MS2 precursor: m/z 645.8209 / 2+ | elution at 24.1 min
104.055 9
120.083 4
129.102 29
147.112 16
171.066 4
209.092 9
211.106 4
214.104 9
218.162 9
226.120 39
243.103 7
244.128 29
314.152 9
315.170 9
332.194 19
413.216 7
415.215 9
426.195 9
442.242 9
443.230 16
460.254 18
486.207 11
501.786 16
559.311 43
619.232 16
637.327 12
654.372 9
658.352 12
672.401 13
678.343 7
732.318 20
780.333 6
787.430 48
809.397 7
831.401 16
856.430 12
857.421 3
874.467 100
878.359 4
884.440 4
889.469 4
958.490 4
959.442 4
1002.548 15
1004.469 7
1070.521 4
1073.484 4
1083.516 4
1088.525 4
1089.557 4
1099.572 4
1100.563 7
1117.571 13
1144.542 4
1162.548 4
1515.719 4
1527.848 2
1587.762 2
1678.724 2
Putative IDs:
1. (ac)-MDKSDLVQNAK	99%
Formula: C53H91N15O20S; Monoisotopic mass: 1289.6286 Da; Mass error: -1.0 ppm; Matched intensity: 69%; Backbone bonds with an ion: 10 of 10
Identified fragments: 874.467 = y8+ | 787.430 = y7+ | 559.311 = y5+ | 129.102 = y1-H2O+ | 244.128 = int(DK) | 732.318 = b6+ | 332.194 = y3+ | 460.254 = y4+ | 147.112 = y1+ | 443.230 = y4-NH3+ | 501.786 = y9++ | 619.232 = b5+ | 831.401 = b7+ | 1002.548 = y9+ | 672.401 = y6+ | 1117.571 = y10+ | 486.207 = b4-H2O+ | 104.055 = Imm-M | 315.170 = y3-NH3+ | 415.215 = int(SDLV) | 442.242 = y4-H2O+ | 413.216 = int(VQNA) | 1100.563 = y10-NH3+ | 959.442 = b8+ | 1073.484 = b9+ | 1099.572 = y10-H2O+ | 1144.542 = b10+ | 857.421 = y8-NH3+

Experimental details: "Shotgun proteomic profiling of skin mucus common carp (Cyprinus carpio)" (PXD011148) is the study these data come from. Sample: Cyprinus carpio. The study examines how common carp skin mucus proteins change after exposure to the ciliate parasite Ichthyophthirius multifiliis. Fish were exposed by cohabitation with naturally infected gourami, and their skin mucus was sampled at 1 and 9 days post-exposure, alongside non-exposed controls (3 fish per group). Sample conditions: material: skin mucus; treatment: non-exposed control; group: non-exposed control. Proteins were digested with trypsin. The instrument used was TripleTOF 5600.